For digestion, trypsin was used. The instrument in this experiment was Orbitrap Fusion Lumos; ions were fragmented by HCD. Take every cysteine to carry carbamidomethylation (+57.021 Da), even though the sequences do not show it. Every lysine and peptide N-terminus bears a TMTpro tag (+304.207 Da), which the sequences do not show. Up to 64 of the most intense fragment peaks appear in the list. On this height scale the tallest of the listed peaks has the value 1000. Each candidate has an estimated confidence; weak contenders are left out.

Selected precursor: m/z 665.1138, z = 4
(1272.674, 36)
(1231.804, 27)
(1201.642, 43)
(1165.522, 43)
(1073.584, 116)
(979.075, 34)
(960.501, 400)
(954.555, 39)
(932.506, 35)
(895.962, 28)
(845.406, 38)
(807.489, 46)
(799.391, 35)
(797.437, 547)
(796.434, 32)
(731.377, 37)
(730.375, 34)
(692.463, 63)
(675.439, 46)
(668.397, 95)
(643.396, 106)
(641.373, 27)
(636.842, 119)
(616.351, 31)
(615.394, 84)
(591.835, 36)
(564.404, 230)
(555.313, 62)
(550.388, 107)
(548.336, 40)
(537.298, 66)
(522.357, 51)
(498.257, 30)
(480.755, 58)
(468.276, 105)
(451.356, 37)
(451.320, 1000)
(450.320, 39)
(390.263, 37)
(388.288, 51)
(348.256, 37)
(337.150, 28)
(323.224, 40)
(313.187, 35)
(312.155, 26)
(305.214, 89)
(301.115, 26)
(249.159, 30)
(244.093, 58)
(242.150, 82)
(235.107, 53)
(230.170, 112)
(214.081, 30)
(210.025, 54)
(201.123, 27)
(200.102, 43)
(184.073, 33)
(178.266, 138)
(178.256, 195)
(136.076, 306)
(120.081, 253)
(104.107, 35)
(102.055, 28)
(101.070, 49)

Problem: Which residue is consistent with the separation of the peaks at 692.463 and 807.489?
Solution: A gap of 115.026 fits aspartate (D), residue mass 115.027.

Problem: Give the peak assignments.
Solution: 101.070 imm(Q); 102.055 imm(E); 120.081 imm(F); 136.076 imm(Y); 200.102 QA internal; 201.123 SL internal; 235.107 SF internal; 242.150 IQ internal; 244.093 DQ internal; 305.214 tag ion; 313.187 IQA internal; 451.320 y1; 468.276 b1; 537.298 b2-H2O; 555.313 b2; 564.404 y2; 636.842 y9^2+; 668.397 b3; 675.439 y3-NH3; 692.463 y3; 797.437 b4; 807.489 y4; 932.506 a5; 954.555 y5; 960.501 b5; 1073.584 b6; 1201.642 b7; 1272.674 b8

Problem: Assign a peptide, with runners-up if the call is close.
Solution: YSLEYIQALSGSSFDQIK
Estimated confidence: near certain

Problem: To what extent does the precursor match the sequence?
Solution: +0.6 ppm, based on a calculated m/z of 665.1134.

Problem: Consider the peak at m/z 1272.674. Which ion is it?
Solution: The identity of the m/z 1272.674 peak is b8: the first 8 residues (YSLEYIQA), charge 1+.

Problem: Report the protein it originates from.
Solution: Uroporphyrinogen-III synthase (Uros, P51163), residues 203 to 220.

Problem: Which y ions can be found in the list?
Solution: y1, y2, y3, y4, y5 and y9.